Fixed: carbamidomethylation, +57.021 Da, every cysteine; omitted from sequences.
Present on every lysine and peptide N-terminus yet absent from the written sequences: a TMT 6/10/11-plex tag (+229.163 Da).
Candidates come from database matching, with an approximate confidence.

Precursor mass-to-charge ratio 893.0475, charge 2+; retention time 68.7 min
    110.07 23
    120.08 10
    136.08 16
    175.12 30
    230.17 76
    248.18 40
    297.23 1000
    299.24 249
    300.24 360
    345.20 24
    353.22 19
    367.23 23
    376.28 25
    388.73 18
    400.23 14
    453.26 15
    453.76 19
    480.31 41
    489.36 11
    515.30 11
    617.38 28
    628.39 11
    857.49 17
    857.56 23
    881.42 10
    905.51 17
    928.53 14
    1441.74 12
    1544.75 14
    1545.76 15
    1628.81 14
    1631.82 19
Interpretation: DLGLTQAPTVALK
Match probability: 90%
Modifications: only the fixed ones
Formula: C75[13C]8H143N17[15N]2O23
Calculated monoisotopic mass: 1784.0813 Da
Precursor mass error: -0.5 ppm
Intensity explained: 10%
Backbone bonds with an ion: 7 of 12
Neutral mass: 1784.080 Da
Stretches of unproven order: L2-G3, T5-Q6, P8-A11
Assignments: y1 = 376.28 | y2 = 489.36 | y6 = 857.56 | b1 = 345.20 | b3 = 515.30 | b4 = 628.39 | b6 = 857.49 | b7 = 928.53 | tag ion = 230.17

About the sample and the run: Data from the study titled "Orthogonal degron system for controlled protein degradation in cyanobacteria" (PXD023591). The sample is from Synechococcus elongatus PCC 7942 = FACHB-805. The study installs and optimizes an orthogonal degron system for inducible, controlled protein degradation in the cyanobacterium Synechococcus elongatus PCC 7942. Proteome-wide effects were assessed by TMT-labelled quantitative proteomics comparing uninduced cultures with cultures induced for 2 h and 4 h, three replicates each, all multiplexed in one run. Conditions of this sample: strain: PCC 7942; method: TMT labelling, nanoLC-MS/MS Q Exactive HF-X, HCD DDA; mixed conditions: uninduced, 2 h induced, 4 h induced degron system (3 replicates each). The digestion used trypsin.